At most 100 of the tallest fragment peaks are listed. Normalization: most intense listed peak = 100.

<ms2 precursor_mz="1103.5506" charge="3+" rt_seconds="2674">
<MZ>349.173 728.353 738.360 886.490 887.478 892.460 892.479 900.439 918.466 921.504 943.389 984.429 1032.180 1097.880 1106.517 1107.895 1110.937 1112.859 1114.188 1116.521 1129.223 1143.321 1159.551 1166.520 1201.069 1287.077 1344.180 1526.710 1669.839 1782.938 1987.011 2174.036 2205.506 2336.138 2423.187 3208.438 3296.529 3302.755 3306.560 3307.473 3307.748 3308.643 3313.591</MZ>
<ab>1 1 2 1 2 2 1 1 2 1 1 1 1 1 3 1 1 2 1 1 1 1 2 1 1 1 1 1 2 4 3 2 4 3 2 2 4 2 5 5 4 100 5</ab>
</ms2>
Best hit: IADHLQ[Deamidated]KESISSYPVLGFYDASPENTQVAK (prob. 45%)
What each peak is:
m/z 728.353: b13-H2O^2+
m/z 918.466: y17^2+
m/z 1097.880: prec-NH3^3+
m/z 1159.551: y11
m/z 1526.710: y14
m/z 1669.839: b15
m/z 1782.938: b16
m/z 1987.011: b18
m/z 2336.138: b21
m/z 2423.187: b22
m/z 3308.643: prec

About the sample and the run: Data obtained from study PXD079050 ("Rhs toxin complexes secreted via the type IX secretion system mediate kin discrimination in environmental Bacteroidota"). Species of origin: Chryseobacterium nematophagum. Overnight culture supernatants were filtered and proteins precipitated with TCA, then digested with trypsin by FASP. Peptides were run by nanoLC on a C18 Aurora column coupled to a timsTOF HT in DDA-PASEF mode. Conditions of this sample: material: culture supernatant (secreted proteins); genotype: wild type; time: overnight culture; extract: TCA precipitation. Proteolysis was carried out with trypsin. Data were collected on timsTOF HT.